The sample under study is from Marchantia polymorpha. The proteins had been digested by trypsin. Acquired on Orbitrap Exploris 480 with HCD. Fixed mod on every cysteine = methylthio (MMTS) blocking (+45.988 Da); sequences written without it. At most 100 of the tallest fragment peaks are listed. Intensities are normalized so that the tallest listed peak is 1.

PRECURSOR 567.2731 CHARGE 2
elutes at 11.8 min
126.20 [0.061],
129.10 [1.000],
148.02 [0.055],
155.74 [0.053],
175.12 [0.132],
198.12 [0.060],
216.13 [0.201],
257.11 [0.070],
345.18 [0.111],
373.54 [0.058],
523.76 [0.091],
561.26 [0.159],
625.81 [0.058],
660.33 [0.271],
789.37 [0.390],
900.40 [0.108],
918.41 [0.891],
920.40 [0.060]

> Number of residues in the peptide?
Residues: 9.

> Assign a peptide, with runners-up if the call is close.
SKEEVEQER, 0.99

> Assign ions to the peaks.
y1 = 175.12, y4 = 561.26, y5 = 660.33, y6 = 789.37, y7 = 918.41, y8++ = 523.76, b2 = 216.13, b3 = 345.18, y7-H2O = 900.40, b2-H2O = 198.12

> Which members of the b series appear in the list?
b2 and b3.